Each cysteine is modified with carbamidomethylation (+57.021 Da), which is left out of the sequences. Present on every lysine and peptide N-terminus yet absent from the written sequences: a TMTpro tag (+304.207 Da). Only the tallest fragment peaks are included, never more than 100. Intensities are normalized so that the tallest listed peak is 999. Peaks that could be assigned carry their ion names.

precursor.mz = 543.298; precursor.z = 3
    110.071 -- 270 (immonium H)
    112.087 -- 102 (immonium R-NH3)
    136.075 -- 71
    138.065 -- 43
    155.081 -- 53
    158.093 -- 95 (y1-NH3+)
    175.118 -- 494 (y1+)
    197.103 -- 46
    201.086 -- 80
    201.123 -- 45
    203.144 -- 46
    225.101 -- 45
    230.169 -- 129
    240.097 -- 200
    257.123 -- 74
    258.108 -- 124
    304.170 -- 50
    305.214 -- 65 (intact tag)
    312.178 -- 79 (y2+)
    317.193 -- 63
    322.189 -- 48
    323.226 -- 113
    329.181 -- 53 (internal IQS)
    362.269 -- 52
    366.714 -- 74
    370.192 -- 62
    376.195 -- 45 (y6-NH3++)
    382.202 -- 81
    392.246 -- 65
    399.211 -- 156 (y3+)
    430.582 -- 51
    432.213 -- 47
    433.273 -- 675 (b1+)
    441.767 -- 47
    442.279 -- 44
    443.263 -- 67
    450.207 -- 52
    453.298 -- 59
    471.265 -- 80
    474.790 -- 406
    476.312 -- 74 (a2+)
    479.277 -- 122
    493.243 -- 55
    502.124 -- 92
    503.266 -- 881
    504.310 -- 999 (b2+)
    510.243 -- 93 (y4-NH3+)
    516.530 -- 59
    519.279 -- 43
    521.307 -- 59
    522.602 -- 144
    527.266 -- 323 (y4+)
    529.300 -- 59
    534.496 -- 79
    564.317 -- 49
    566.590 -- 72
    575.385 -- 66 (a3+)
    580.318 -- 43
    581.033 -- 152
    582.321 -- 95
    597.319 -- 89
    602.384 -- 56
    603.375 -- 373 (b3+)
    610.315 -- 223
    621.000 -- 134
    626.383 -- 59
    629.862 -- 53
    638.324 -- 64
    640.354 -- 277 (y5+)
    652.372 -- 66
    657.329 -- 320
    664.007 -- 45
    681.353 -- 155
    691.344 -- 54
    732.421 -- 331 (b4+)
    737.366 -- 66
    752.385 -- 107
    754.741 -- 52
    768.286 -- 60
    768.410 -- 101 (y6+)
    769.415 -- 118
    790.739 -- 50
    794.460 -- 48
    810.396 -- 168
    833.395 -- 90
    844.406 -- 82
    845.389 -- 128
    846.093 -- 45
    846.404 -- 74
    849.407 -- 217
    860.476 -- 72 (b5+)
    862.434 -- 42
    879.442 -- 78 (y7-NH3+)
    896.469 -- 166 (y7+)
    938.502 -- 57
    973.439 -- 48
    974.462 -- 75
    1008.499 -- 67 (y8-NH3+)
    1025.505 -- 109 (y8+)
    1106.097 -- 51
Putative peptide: QAVEQQIQSHR [99%]
Chemical formula: C62[13C]7H115N21[15N]2O22
Matched intensity: 41%
Bond coverage: 10 of 10
Source protein: Kinesin-1 heavy chain (KIF5B, P33176)
Location: 699-709
Protein's organism: Homo sapiens
Order not shown by the fragments: none

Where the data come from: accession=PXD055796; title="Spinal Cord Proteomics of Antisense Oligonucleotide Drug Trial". The sample under study is from Homo sapiens. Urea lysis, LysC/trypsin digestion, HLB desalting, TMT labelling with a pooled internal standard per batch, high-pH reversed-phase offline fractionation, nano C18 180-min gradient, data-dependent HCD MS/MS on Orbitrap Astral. Conditions of this sample: run type: fraction series; material: spinal cord tissue; extract: high-pH reversed-phase peptide fraction; fraction: 55. The proteins had been digested by trypsin. Instrument and fragmentation method: Orbitrap Astral, HCD.